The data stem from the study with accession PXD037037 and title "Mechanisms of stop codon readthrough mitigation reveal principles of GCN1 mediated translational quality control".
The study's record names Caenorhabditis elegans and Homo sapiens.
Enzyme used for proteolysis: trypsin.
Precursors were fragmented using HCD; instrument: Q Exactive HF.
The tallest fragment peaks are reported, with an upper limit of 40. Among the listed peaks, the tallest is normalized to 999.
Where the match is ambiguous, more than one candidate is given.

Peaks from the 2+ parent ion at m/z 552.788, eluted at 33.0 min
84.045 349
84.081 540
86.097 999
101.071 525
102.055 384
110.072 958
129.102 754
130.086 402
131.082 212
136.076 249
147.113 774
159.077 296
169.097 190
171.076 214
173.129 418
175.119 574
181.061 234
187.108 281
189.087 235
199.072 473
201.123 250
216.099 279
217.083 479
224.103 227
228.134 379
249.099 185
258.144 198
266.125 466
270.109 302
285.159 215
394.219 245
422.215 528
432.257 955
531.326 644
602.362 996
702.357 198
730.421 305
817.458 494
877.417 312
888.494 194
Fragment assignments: 175.12 (y1 +R); 432.26 (y4 +GTV); 531.33 (y5 +V); 602.36 (y6 +A); 730.42 (y7 +Q); 817.46 (y8 +S); 888.49 (y9 +A); 217.08 (b2 +ES); 199.07 (b2-H2O); 270.11 (b3-H2O); 102.06 (a1); 189.09 (a2); 228.13 (int AVG); 258.14 (int VGT); 84.05 (imm. E-H2O); 101.07 (imm. Q)
Best candidate: ESASQAVGTVR
Estimated probability: 0.99
Other contenders: n/a
Mods: none; Explained intensity: 44%; Cleavages seen: 7 of 10; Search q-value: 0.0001; Protein match: Regulator of nonsense transcripts 1 (smg-2, O76512); Residues: 294-304; Species: Caenorhabditis elegans; Precursor neutral mass: 1103.561 Da; Order taken from the database: E1-S2, G8-V10